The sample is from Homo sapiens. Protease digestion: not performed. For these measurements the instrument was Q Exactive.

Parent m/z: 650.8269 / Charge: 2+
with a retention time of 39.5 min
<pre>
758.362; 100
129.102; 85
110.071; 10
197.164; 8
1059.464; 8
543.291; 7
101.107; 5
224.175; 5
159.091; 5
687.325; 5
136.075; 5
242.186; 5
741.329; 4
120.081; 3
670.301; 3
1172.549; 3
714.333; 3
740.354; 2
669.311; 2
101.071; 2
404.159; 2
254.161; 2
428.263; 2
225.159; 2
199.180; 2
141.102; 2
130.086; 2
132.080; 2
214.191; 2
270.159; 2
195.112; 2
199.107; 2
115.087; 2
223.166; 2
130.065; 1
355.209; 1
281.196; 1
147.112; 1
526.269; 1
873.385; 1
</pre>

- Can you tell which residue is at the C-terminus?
  A (alanine).

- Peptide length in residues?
  Length: 11 residues.

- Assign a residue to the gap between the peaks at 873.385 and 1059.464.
  Peak-to-peak difference 186.079; matches tryptophan (W), residue mass 186.079.

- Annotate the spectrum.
  758.362 = y7+ | 1059.464 = y9+ | 543.291 = b4+ | 101.107 = a1+ | 224.175 = b2-H2O+ | 159.091 = immonium W | 242.186 = b2+ | 741.329 = y7-NH3+ | 1172.549 = y10+ | 740.354 = y7-H2O+ | 669.311 = internal-PRTPCN | 404.159 = y4+ | 254.161 = internal-PR | 428.263 = b3+ | 225.159 = b2-NH3+ | 214.191 = a2+ | 199.107 = internal-TP | 355.209 = internal-PRT | 526.269 = b4-NH3+ | 873.385 = y8+

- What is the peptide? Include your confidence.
  KLWDPRTPCNA - firm, 99%